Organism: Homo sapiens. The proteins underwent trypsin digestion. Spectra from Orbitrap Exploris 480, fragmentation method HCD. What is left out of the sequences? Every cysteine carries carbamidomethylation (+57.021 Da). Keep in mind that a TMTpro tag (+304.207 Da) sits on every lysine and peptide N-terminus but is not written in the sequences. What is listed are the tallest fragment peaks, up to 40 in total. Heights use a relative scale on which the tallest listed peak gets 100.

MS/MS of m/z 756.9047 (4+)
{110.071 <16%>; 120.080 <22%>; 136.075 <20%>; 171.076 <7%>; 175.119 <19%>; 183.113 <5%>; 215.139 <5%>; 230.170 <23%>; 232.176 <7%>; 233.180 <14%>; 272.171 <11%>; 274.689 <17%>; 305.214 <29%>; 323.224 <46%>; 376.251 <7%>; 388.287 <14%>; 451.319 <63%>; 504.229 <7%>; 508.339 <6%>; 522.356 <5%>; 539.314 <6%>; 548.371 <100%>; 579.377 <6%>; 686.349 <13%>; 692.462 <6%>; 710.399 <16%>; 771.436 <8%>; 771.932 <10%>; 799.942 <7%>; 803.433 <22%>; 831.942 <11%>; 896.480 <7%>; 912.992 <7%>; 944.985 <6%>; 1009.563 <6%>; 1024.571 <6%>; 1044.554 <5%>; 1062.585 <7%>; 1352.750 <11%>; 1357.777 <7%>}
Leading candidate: FSM[Oxidation]PGFKGEGPEVDM[Oxidation]NLPK (0.90)
Elemental formula: C117[13C]21H217N25[15N]6O39S2 | Precursor mass error: -0.7 ppm | Protein match: Neuroblast differentiation-associated protein AHNAK (AHNAK, Q09666) | Protein positions: 1518-1536 | Observed mass: 3023.590 Da
Ions assigned:
{110.071 <16%> [?]; 120.080 <22%> [imm. F]; 136.075 <20%> [?]; 171.076 <7%> [?]; 175.119 <19%> [?]; 183.113 <5%> [?]; 215.139 <5%> [?]; 230.170 <23%> [?]; 232.176 <7%> [?]; 233.180 <14%> [?]; 272.171 <11%> [?]; 274.689 <17%> [y2²⁺]; 305.214 <29%> [cleaved tag]; 323.224 <46%> [?]; 376.251 <7%> [?]; 388.287 <14%> [?]; 451.319 <63%> [y1]; 504.229 <7%> [?]; 508.339 <6%> [?]; 522.356 <5%> [?]; 539.314 <6%> [b2]; 548.371 <100%> [y2]; 579.377 <6%> [?]; 686.349 <13%> [b3]; 692.462 <6%> [?]; 710.399 <16%> [b7²⁺]; 771.436 <8%> [?]; 771.932 <10%> [?]; 799.942 <7%> [?]; 803.433 <22%> [b9²⁺]; 831.942 <11%> [b10²⁺]; 896.480 <7%> [?]; 912.992 <7%> [?]; 944.985 <6%> [b12²⁺]; 1009.563 <6%> [?]; 1024.571 <6%> [?]; 1044.554 <5%> [?]; 1062.585 <7%> [?]; 1352.750 <11%> [?]; 1357.777 <7%> [?]}